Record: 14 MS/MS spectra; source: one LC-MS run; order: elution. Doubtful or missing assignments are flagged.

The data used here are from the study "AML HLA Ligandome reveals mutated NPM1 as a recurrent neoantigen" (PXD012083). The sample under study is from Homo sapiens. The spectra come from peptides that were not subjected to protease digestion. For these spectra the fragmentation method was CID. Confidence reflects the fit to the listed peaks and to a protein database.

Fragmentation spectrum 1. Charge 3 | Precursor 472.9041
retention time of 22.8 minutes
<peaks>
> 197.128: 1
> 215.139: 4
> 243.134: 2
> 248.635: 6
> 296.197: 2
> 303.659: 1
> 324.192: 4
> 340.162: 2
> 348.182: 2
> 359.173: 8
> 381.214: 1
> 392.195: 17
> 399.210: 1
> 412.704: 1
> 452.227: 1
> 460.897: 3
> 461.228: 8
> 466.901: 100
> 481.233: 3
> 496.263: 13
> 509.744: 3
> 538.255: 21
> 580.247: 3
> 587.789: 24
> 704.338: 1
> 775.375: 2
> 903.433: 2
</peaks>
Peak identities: 399.210 = y3 +HSR | 496.263 = y4 +P | 248.635 = y4 2+ | 348.182 = y6 2+ +AQ | 412.704 = y7 2+ +E | 481.233 = y8 2+ +H | 538.255 = y10 2+ +GG | 359.173 = y10 3+ | 587.789 = y11 2+ +V | 392.195 = y11 3+ | 243.134 = b2 +EI | 461.228 = b9 2+ | 303.659 = y5-H2O 2+ | 324.192 = b3-H2O | 381.214 = b4-H2O | 704.338 = b7-H2O | 775.375 = b8-H2O | 903.433 = b9-H2O | 215.139 = a2 | 466.901 = prec-H2O 3+
Best candidate: EIVGGHEAQPHSR [0.99]
Mods: none
Chemical formula: C59H93N21O20
Calculated monoisotopic mass: 1415.6906 Da

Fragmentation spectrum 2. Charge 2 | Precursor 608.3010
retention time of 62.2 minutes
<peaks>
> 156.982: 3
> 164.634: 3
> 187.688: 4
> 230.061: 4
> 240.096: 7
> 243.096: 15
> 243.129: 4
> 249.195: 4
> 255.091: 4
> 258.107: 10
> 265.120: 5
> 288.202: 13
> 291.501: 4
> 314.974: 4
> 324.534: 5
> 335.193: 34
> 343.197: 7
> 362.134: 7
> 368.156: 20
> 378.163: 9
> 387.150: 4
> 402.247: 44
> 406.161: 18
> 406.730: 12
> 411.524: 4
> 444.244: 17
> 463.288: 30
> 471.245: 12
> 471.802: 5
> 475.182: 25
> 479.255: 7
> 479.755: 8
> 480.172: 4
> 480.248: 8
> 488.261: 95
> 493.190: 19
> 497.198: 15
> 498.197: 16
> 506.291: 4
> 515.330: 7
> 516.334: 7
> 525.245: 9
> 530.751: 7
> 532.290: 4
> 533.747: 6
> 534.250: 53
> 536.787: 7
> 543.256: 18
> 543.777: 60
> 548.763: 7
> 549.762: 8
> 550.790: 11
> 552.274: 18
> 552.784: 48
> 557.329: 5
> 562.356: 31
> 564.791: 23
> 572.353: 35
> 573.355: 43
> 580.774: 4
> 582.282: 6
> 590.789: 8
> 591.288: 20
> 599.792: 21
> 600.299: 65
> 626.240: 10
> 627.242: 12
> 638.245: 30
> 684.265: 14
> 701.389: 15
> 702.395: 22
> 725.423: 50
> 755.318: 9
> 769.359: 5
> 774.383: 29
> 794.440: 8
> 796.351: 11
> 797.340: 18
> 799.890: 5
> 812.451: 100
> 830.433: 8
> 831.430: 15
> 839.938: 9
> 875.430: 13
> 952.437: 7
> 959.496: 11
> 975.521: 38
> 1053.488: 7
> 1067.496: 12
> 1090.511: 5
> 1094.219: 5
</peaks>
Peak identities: 288.202 = y2 +RL | 402.247 = y3 +N | 515.330 = y4 +I | 572.353 = y5 +G | 701.389 = y6 +E | 830.433 = y7 +E | 479.755 = y8 2+ +Q | 543.777 = y9 2+ +Q | 258.107 = b2 +EQ | 471.245 = y8-NH3 2+ | 240.096 = b2-H2O | 368.156 = b3-H2O | 497.198 = b4-H2O | 626.240 = b5-H2O | 796.351 = b7-H2O | 797.340 = b7-NH3 | 1067.496 = b9-NH3 | 533.747 = b9-H2O 2+ | 534.250 = b9-NH3 2+ | 599.792 = prec-NH3 2+ | 387.150 = int QEE
Best candidate: EQQEEGINRL [0.99]
Mods: none
Chemical formula: C49H82N16O20
Calculated monoisotopic mass: 1214.5891 Da

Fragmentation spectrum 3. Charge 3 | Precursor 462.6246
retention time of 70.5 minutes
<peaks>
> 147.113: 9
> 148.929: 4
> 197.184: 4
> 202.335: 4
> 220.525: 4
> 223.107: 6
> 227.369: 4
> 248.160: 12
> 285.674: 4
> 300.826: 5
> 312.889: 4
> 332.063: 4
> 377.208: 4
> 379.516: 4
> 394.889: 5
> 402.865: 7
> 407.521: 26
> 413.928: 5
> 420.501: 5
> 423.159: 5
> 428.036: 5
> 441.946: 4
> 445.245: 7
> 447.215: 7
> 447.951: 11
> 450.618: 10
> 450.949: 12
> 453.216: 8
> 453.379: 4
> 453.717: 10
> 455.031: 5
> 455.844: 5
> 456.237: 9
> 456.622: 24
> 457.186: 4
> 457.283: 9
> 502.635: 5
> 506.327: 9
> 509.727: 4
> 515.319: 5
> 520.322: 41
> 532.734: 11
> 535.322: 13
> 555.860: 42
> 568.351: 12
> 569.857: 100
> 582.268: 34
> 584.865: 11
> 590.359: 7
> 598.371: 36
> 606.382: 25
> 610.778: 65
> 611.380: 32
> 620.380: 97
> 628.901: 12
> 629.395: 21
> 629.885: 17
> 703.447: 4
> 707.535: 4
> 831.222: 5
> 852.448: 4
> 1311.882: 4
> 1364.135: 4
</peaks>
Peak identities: 147.113 = y1 +K | 248.160 = y2 +T | 590.359 = y6 | 703.447 = y7 +L | 515.319 = y10 2+ +GRI | 285.674 = b5 2+ | 520.322 = b10 2+ | 569.857 = b11 2+ +V | 620.380 = b12 2+ +T | 506.327 = y10-H2O 2+ | 584.865 = y11-NH3 2+ | 611.380 = b12-H2O 2+ | 456.622 = prec-H2O 3+
Best candidate: SIRGRILSGVVTK [0.99]
Mods: none
Chemical formula: C60H112N20O17
Calculated monoisotopic mass: 1384.8514 Da

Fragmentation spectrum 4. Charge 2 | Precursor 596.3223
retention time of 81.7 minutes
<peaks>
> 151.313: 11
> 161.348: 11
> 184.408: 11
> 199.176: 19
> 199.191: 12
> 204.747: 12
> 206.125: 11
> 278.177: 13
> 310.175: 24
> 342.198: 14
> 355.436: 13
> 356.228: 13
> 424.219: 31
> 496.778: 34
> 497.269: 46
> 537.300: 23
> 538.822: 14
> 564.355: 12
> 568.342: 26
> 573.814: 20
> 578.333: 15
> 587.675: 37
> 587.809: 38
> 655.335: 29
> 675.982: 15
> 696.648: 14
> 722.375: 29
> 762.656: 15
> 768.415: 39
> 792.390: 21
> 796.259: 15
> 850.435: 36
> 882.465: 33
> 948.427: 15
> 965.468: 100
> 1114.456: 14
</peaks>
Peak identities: 310.175 = y2 +KY | 424.219 = y3 +N | 537.300 = y4 +L | 722.375 = y6 +GQ | 850.435 = y7 +Q | 965.468 = y8 +D | 342.198 = b3 +LLD | 655.335 = b6 +QGQ | 768.415 = b7 +L | 882.465 = b8 +N | 948.427 = y8-NH3 | 496.778 = b9-H2O 2+ | 497.269 = b9-NH3 2+ | 199.176 = a2 | 587.809 = prec-NH3 2+ | 356.228 = int LNK
Best candidate: LLDQGQLNKY [0.99]
Mods: none
Chemical formula: C53H86N14O17
Calculated monoisotopic mass: 1190.6295 Da

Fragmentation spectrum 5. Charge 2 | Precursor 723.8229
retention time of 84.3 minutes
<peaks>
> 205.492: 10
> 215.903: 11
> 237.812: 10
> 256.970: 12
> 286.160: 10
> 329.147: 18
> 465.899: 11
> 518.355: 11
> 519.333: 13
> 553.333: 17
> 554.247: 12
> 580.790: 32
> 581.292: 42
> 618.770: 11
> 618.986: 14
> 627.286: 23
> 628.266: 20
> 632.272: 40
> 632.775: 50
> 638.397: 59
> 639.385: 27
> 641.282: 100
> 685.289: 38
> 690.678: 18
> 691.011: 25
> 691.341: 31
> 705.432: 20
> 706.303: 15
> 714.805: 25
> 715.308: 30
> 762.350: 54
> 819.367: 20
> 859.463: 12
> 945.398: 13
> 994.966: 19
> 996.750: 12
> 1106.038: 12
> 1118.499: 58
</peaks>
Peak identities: 329.147 = y2 +YF | 628.266 = y6 | 685.289 = y7 +G | 945.398 = y9 +PY | 762.350 = b8 | 819.367 = b9 +G | 1118.499 = b13 | 641.282 = b14 2+ +Y | 632.272 = b14-H2O 2+ | 632.775 = b14-NH3 2+ | 714.805 = prec-H2O 2+ | 715.308 = prec-NH3 2+
Best candidate: GGRSSGPYGGGGQYF [0.90]
Mods: none
Chemical formula: C63H87N19O21
Calculated monoisotopic mass: 1445.6324 Da

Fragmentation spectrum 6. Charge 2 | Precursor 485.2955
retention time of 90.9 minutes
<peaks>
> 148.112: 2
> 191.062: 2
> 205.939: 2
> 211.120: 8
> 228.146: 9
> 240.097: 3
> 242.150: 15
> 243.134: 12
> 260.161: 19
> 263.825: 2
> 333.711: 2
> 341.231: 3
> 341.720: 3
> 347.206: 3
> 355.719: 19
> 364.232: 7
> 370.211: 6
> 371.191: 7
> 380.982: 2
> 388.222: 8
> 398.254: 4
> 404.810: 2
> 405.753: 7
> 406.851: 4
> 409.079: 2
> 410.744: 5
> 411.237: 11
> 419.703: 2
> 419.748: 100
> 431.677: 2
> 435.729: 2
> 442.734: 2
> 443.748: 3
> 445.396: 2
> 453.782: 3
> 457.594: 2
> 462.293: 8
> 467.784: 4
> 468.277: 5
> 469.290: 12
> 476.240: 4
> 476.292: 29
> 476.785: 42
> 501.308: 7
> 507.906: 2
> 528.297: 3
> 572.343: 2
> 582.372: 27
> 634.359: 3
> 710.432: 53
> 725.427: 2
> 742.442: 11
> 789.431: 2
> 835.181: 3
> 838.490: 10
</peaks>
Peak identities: 260.161 = y2 +QL | 388.222 = y3 +Q | 501.308 = y4 +L | 572.343 = y5 +A | 742.442 = y7 +LG | 228.146 = b2 +AR | 341.231 = b3 +L | 398.254 = b4 +G | 469.290 = b5 +A | 582.372 = b6 +L | 710.432 = b7 +Q | 355.719 = b7 2+ | 838.490 = b8 +Q | 419.748 = b8 2+ | 242.150 = y2-H2O | 243.134 = y2-NH3 | 370.211 = y3-H2O | 371.191 = y3-NH3 | 725.427 = y7-NH3 | 211.120 = b2-NH3 | 347.206 = b7-NH3 2+ | 410.744 = b8-H2O 2+ | 411.237 = b8-NH3 2+ | 476.292 = prec-H2O 2+ | 476.785 = prec-NH3 2+
Best candidate: ARLGALQQL [0.99]
Mods: none
Chemical formula: C42H76N14O12
Calculated monoisotopic mass: 968.5767 Da

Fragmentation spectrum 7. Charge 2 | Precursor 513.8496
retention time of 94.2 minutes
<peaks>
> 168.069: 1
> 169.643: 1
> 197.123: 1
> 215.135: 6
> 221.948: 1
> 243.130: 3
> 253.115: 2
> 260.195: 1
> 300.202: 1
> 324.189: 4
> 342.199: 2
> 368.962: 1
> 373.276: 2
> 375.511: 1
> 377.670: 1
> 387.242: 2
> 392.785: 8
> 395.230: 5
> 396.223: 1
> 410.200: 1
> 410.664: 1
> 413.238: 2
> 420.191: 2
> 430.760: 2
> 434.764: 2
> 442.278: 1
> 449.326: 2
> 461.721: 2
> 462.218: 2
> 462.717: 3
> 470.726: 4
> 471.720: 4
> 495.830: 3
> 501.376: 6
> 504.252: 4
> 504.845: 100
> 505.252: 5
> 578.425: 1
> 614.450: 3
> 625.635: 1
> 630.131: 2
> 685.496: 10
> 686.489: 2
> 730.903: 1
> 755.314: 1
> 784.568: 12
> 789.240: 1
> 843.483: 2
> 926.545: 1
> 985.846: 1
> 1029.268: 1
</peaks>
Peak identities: 260.195 = y2 +LK | 373.276 = y3 +I | 501.376 = y4 +K | 614.450 = y5 +I | 685.496 = y6 +A | 784.568 = y7 +V | 392.785 = y7 2+ | 449.326 = y8 2+ +I | 243.130 = b2 +EI | 342.199 = b3 +V | 413.238 = b4 +A | 324.189 = b3-H2O | 395.230 = b4-H2O | 215.135 = a2 | 504.845 = prec-H2O 2+
Best candidate: EIVAIKILK [0.70]; or ELVAIKIIK [0.30]

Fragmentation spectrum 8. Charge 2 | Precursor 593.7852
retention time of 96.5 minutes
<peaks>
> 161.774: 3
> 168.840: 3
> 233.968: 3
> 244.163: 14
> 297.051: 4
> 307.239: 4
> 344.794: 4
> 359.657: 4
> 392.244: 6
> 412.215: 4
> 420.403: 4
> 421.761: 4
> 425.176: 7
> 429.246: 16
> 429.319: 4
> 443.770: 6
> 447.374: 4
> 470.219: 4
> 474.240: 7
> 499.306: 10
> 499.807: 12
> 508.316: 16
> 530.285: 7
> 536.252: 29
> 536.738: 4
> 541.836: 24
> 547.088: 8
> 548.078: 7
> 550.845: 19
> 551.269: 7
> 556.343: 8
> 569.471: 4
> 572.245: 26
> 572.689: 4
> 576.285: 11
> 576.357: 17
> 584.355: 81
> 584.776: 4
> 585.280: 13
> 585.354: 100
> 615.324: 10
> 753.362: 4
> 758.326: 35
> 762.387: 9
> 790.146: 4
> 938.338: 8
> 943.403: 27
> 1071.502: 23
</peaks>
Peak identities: 244.163 = y2 +KP | 429.246 = y4 +GQ | 615.324 = y5 +W | 762.387 = y6 +F | 474.240 = y8 2+ +GQ | 425.176 = b4 | 572.245 = b5 +F | 758.326 = b6 +W | 943.403 = b8 +GQ | 1071.502 = b9 +K | 536.252 = b9 2+ | 412.215 = y4-NH3 | 584.776 = prec-H2O 2+ | 585.280 = prec-NH3 2+
Best candidate: (-17.03)-QQGQFWGQKP [0.99]
Mods: cyclisation to pyroglutamate on the N-terminus
Chemical formula: C55H75N15O15
Calculated monoisotopic mass: 1185.5567 Da

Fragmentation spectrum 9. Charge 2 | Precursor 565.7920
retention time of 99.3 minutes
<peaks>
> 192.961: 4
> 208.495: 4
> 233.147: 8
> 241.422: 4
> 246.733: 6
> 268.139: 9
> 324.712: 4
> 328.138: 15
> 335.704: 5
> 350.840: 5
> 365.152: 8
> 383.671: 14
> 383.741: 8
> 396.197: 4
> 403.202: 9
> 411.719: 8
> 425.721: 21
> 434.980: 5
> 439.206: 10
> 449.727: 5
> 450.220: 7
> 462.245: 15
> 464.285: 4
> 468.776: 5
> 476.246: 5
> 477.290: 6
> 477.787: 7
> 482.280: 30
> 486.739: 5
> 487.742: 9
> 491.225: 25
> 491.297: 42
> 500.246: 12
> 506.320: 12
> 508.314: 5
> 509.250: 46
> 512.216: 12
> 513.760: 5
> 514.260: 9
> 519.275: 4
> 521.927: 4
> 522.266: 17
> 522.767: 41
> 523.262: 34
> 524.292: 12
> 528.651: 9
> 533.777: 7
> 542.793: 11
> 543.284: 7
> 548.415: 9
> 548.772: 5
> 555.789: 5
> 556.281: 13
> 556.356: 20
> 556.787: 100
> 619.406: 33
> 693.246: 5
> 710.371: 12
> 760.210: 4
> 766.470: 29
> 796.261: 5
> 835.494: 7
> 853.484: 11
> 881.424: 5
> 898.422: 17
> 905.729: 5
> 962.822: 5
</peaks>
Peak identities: 233.147 = y2 +TI | 268.139 = b2 +(-17.03)-QR | 396.197 = b3 +Q | 524.292 = b4 +K | 710.371 = b5 +W | 898.422 = b7 +GM | 449.727 = b7 2+ | 500.246 = b8 2+ +T | 403.202 = y4-H2O | 881.424 = b7-NH3 | 556.787 = prec-H2O 2+
Best candidate: (-17.03)-QRQKWGMTI [0.98]
Mods: cyclisation to pyroglutamate on the N-terminus
Chemical formula: C50H79N15O13S
Calculated monoisotopic mass: 1129.5702 Da

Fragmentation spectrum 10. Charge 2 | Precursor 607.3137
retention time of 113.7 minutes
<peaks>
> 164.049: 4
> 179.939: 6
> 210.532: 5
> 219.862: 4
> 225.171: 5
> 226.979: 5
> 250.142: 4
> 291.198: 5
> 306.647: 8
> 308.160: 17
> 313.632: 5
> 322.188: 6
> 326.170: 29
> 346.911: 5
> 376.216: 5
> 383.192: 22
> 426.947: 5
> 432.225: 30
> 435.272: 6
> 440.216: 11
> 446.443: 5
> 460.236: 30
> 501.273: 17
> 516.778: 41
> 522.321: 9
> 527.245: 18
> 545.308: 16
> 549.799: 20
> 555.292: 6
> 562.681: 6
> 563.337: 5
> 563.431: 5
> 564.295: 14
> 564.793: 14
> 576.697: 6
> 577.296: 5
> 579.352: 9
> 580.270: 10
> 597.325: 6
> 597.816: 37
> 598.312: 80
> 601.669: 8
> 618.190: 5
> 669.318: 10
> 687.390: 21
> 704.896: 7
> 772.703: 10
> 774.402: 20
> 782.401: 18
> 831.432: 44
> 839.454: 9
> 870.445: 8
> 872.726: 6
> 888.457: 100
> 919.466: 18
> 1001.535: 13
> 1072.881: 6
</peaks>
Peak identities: 432.225 = y3 +HLY | 545.308 = y4 +I | 687.390 = y6 +AA | 774.402 = y7 +S | 831.432 = y8 +G | 888.457 = y9 +G | 1001.535 = y10 +L | 501.273 = y10 2+ | 549.799 = y11 2+ +P | 326.170 = b3 +DPL | 383.192 = b4 +G | 440.216 = b5 +G | 527.245 = b6 +S | 669.318 = b8 +AA | 782.401 = b9 +I | 919.466 = b10 +H | 460.236 = b10 2+ | 516.778 = b11 2+ +L | 870.445 = y9-H2O | 308.160 = b3-H2O | 580.270 = b7-H2O | 598.312 = prec-H2O 2+ | 322.188 = int AIH | 435.272 = int AIHL
Best candidate: DPLGGSAAIHLY [0.99]
Mods: none
Chemical formula: C55H84N14O17
Calculated monoisotopic mass: 1212.6139 Da

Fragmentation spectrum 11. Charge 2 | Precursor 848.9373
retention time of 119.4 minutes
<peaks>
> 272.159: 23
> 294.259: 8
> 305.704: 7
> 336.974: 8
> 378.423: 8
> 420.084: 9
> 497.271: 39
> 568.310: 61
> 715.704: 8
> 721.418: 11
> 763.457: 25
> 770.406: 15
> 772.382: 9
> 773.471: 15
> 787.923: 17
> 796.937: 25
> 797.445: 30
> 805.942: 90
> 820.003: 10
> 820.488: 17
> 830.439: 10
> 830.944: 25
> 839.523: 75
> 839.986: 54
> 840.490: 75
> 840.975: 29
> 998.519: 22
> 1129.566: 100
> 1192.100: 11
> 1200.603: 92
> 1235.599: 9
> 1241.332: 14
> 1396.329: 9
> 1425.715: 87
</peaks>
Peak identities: 272.159 = y3 +PGV | 497.271 = y5 +PQ | 568.310 = y6 +A | 770.406 = b7 | 998.519 = b9 +DL | 1129.566 = b10 +M | 1200.603 = b11 +A | 1425.715 = b13 +PQ
Best candidate: ARNLSDIDLMAPQPGV [0.90]
Mods: none
Chemical formula: C72H121N21O24S
Calculated monoisotopic mass: 1695.8614 Da

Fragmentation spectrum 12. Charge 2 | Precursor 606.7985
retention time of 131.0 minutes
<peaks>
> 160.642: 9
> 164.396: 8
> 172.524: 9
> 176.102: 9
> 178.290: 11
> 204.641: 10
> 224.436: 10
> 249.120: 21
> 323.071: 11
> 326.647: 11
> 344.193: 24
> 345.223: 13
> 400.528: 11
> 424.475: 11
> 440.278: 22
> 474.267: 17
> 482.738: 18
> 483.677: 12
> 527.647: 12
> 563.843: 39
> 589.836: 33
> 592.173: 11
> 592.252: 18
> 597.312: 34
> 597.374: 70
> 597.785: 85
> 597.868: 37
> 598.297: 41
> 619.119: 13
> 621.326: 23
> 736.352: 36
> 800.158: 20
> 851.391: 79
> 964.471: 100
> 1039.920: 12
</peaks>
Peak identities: 345.223 = y3 +IGR | 474.267 = y4 +E | 621.326 = y5 +F | 736.352 = y6 +D | 851.391 = y7 +D | 964.471 = y8 +I | 482.738 = y8 2+ | 249.120 = b2 +FT | 592.252 = b5 +IDD | 344.193 = b3-H2O | 597.785 = prec-H2O 2+
Best candidate: FTIDDFEIGR [0.99]
Mods: none
Chemical formula: C55H81N13O18
Calculated monoisotopic mass: 1211.5823 Da

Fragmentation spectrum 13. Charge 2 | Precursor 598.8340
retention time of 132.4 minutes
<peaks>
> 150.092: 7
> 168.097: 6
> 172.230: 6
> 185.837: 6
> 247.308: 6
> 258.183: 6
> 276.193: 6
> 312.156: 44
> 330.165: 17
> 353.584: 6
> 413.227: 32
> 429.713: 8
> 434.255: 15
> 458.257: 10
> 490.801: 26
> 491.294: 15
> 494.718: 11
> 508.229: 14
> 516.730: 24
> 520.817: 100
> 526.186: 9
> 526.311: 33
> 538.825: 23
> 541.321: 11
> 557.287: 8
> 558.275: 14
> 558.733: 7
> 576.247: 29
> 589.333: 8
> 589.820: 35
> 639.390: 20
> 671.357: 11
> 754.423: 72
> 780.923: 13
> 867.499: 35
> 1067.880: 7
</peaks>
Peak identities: 413.227 = y3 +THR | 526.311 = y4 +I | 639.390 = y5 +I | 754.423 = y6 +D | 867.499 = y7 +I | 434.255 = y7 2+ | 490.801 = y8 2+ +I | 541.321 = y9 2+ +T | 330.165 = b3 +DTI | 558.275 = b5 +ID | 671.357 = b6 +I | 312.156 = b3-H2O | 589.820 = prec-H2O 2+
Best candidate: DTIIDIITHR [0.99]
Mods: none
Chemical formula: C52H89N15O17
Calculated monoisotopic mass: 1195.6561 Da

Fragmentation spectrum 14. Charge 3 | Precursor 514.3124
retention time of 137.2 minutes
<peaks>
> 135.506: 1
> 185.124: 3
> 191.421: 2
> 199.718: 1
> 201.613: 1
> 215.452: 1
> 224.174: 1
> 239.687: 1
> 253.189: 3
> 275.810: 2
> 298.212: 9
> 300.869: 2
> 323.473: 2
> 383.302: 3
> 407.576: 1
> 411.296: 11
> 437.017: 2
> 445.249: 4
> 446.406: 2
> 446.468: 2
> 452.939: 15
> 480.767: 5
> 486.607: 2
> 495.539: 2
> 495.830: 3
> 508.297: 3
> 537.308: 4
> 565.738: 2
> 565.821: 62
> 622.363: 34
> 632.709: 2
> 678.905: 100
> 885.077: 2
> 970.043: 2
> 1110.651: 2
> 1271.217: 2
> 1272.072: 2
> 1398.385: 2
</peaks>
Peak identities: 445.249 = y8 2+ | 480.767 = y9 2+ +A | 537.308 = y10 2+ +L | 565.821 = y11 2+ +G | 622.363 = y12 2+ +L | 678.905 = y13 2+ +L | 452.939 = y13 3+ | 298.212 = b3 +AIL | 411.296 = b4 +L | 383.302 = a4
Best candidate: AILLGLAVTAMKSRP [0.90]
Mods: none
Chemical formula: C69H125N19O18S
Calculated monoisotopic mass: 1539.9171 Da